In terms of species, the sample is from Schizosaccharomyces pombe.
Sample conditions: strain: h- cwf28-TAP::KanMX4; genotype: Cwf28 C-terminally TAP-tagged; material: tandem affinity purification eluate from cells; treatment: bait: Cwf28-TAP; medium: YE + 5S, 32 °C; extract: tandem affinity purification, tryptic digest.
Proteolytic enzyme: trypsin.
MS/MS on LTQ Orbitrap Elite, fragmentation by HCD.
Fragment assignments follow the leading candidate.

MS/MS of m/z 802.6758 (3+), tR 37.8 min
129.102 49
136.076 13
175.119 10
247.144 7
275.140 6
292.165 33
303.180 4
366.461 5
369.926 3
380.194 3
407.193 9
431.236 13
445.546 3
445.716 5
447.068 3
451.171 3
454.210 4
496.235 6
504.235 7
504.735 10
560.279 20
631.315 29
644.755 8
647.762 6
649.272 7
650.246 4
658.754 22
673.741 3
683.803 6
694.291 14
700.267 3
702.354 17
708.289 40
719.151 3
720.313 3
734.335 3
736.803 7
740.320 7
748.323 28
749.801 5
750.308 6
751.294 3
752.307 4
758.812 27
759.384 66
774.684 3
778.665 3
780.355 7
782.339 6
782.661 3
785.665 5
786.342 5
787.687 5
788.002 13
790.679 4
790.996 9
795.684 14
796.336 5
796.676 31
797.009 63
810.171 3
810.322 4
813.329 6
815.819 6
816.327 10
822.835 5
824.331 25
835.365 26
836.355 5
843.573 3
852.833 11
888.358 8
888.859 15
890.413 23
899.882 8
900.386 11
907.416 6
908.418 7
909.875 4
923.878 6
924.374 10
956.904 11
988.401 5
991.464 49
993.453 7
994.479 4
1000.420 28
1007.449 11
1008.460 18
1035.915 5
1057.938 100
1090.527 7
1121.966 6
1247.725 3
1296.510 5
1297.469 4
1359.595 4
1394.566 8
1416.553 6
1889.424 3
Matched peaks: 175.12 y1, 303.18 y2, 431.24 y3, 560.28 y4, 631.32 y5, 702.35 y6, 759.38 y7, 380.19 y7^2+, 890.41 y8, 445.72 y8^2+, 991.46 y9, 496.24 y9^2+, 1090.53 y10, 835.37 y15^2+, 899.88 y16^2+, 956.90 y17^2+, 1000.42 y18^2+, 1057.94 y19^2+, 748.32 y20^3+, 292.17 b2, 407.19 b3, 658.75 b11^2+, 708.29 b12^2+, 758.81 b13^2+, 824.33 b14^2+, 852.83 b15^2+, 888.36 b16^2+, 923.88 b17^2+, 988.40 b18^2+, 275.14 b2-17, 650.25 b11-17^2+, 749.80 b13-18^2+, 750.31 b13-17^2+, 815.82 b14-17^2+, 796.68 parent-18^3+, 797.01 parent-17^3+, 136.08 immonium Y, 816.33 b14-17^2+ isotope, 888.86 b16^2+ isotope, 900.39 y16^2+ isotope, 924.37 b17^2+ isotope
Matches:
* YKDSNEGEQNEVTMGAAEQQR with a sodium ion in place of a proton (+21.982 Da); the site is not settled, 90%
From protein: Pre-mRNA-splicing factor ATP-dependent RNA helicase-like protein cdc28 (cdc28, Q10752)
Position in protein: 328-348
Organism: Schizosaccharomyces pombe